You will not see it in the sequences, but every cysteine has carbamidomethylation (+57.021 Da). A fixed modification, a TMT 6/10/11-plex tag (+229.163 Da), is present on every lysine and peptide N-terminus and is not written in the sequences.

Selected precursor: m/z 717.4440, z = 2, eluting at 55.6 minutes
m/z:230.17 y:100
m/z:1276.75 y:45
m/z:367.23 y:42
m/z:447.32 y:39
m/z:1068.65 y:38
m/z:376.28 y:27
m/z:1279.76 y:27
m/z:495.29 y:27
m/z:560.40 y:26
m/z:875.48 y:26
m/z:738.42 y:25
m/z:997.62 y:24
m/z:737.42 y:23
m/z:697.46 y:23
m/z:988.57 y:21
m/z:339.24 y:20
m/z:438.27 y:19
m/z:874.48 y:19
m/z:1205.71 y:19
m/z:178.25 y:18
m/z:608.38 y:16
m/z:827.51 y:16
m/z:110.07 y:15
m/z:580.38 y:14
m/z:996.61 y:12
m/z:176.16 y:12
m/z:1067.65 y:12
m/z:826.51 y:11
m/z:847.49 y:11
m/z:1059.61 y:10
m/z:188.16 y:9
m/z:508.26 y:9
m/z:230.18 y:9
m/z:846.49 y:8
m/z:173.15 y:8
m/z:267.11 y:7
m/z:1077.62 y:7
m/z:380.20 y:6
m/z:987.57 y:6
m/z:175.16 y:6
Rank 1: HAGIEHLAK (almost certain)
PTMs: only the fixed ones | Elemental formula: C59[13C]8H110N16[15N]2O16 | Mass error: +12.4 ppm | Share of listed intensity explained: 58% | Backbone bonds with an ion: 8 of 8 | Protein match: CTP synthase (pyrG, Q24MK9) | Species: Desulfitobacterium hafniense | Order not shown by the fragments: none
Fragment ions: 110.07 is imm(H), 230.17 is cleaved tag, 267.11 is int. EH, 339.24 is a1, 367.23 is b1, 376.28 is y1, 380.20 is int. IEH, 438.27 is b2, 447.32 is y2, 495.29 is b3, 560.40 is y3, 580.38 is a4, 608.38 is b4, 697.46 is y4, 737.42 is b5, 826.51 is y5, 846.49 is a6, 874.48 is b6, 987.57 is b7, 996.61 is y7, 1067.65 is y8

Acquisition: The analysed material came from Desulfitobacterium hafniense DCB-2. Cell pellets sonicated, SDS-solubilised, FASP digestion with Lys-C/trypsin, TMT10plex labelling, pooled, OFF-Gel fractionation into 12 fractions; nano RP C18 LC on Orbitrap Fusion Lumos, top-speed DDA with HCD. The sample: strain: DCB-2; material: cells; extract: OFF-Gel peptide fraction; fraction: 09. Protein cleavage by trypsin. Note that the data were acquired on Orbitrap Fusion Lumos with HCD fragmentation.